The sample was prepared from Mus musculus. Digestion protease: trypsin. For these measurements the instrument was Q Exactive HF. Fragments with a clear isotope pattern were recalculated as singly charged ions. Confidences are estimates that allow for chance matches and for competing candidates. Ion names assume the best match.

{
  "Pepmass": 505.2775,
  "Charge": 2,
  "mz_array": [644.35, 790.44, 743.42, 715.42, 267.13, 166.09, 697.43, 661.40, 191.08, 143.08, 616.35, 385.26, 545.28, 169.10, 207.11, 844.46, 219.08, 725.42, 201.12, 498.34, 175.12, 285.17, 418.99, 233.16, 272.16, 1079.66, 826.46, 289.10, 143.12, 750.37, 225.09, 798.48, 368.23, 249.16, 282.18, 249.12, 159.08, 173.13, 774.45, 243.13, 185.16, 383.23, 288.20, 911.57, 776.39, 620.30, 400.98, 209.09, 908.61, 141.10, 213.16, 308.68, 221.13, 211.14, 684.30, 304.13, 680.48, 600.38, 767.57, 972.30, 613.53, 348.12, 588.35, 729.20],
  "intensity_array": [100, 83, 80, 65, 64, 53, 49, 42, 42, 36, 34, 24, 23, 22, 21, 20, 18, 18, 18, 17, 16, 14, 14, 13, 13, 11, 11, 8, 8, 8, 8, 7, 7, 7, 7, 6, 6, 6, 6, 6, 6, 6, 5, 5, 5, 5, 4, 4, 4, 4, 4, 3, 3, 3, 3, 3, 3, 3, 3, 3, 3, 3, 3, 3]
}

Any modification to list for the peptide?
Negative.

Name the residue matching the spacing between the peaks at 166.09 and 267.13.
The spacing of 101.04 matches threonine (T), whose residue mass is 101.05.

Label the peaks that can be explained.
y1: 166.09
y2: 267.13
b2: 285.17
b4: 545.28
b5: 644.35
b6: 743.42
b7: 844.46
y2-H2O: 249.12
b7-H2O: 826.46
a5: 616.35
a6: 715.42

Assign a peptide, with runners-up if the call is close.
QRPYVVTF
Assignment confidence: very strong
Other contenders: none

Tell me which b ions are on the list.
b2, b4, b5, b6 and b7.

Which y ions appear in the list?
y1 and y2.

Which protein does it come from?
Signal recognition particle receptor subunit alpha (Srpra, Q9DBG7), residues 414 to 421.